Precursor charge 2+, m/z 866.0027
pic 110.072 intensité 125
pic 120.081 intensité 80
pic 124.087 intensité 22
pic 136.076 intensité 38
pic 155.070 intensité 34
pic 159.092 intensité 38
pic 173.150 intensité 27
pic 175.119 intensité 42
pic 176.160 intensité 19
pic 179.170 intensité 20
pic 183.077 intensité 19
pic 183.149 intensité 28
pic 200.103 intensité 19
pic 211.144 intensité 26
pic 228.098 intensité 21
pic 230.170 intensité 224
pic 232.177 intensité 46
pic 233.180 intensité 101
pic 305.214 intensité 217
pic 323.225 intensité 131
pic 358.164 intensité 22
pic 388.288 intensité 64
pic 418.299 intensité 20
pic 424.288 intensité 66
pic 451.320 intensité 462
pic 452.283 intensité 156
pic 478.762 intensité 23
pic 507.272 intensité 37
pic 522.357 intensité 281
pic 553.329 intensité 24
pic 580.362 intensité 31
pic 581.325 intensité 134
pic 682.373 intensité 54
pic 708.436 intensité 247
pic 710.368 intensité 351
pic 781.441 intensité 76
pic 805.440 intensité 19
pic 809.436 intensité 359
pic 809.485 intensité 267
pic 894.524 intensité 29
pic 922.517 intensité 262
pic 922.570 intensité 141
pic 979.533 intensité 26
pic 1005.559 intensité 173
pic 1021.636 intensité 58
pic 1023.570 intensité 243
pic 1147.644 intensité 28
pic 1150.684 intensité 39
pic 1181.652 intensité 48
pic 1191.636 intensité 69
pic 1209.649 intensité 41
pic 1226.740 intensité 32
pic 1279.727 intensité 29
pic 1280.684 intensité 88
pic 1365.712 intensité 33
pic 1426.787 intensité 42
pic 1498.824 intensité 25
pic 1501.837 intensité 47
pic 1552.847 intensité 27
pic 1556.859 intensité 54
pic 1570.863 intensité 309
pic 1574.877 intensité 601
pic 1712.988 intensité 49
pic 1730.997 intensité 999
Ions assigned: imm(F) (120.081); imm(W) (159.092); whole tag (305.214); internal EEV (358.164); a1+ (424.288); y1+ (451.320); b1+ (452.283); y2+ (522.357); a2+ (553.329); b2+ (581.325); a3+ (682.373); y3+ (708.436); b3+ (710.368); a4+ (781.441); b4+ (809.436); y4+ (809.485); a5+ (894.524); b5+ (922.517); y5+ (922.570); b6-H2O+ (1005.559); y6+ (1021.636); b6+ (1023.570); y7+ (1150.684); a7+ (1181.652); b7-H2O+ (1191.636); b7+ (1209.649); y8+ (1279.727); b8+ (1280.684); prec+ (1730.997)
ID: [TMTpro]-FEEVLTWAK[TMTpro]
ID confidence: confident, 99%
PTMs: a TMTpro tag on the N-terminus and a TMTpro tag on K9 | Elemental formula: C70[13C]14H129N13[15N]4O21 | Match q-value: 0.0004 | Species: Python bivittatus | Residues the ladder does not order: none

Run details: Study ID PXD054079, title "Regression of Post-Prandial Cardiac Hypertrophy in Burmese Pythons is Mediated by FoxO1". The biological source of the sample is Python bivittatus. The peptides come from proteins digested with trypsin. MS used: Q Exactive HF-X. Where isotope peaks gave a fragment's charge, it was converted to its singly charged m/z.